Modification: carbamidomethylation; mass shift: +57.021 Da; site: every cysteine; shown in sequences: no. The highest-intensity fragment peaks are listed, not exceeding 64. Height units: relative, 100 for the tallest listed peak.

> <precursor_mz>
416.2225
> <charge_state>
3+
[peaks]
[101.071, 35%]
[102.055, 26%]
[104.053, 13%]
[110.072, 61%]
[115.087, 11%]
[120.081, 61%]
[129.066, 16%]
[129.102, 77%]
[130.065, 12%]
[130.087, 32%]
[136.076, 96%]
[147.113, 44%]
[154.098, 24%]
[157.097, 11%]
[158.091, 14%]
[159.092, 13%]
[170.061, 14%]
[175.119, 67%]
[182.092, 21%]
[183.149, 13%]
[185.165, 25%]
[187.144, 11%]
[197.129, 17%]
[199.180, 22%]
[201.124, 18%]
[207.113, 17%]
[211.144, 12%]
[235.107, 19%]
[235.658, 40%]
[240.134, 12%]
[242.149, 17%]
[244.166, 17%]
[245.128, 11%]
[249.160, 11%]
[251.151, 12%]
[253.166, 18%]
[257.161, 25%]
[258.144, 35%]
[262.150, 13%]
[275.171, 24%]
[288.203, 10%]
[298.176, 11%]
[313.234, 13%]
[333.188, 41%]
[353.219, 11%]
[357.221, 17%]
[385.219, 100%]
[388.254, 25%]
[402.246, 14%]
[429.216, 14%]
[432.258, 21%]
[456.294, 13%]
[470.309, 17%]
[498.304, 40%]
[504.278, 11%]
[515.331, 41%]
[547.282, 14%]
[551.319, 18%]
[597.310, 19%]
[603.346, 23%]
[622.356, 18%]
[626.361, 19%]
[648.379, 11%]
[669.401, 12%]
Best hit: SPIMVATDVASR
Reliability: good
PTMs: none | Error: +5.6 ppm | Explained intensity: 14% | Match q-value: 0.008 | Protein match: ATP-dependent RNA helicase dbp2 (drh-1, Q7SBC6) | Location: 432-443 | Taxon: Neurospora crassa
Interpreted peaks: imm(M) (104.053); a(2) (157.097); y(1)-NH3 (158.091); y(1) (175.119); y(2) (262.150); b(3) (298.176); y(3) (333.188); b(4) (429.216); y(4) (432.258); y(5) (547.282)

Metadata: The sample was taken from Neurospora crassa. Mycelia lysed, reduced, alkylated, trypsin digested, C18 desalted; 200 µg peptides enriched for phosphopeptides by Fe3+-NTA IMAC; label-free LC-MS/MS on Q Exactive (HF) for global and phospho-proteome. Conditions of this sample: strain: FGSC 2489; genotype: wild type; medium: Vogel's salts, pre-grown on 2% sucrose; treatment: glucomannodextrins; dose: 2 mM; time: 2 minute. The proteins were cleaved with trypsin.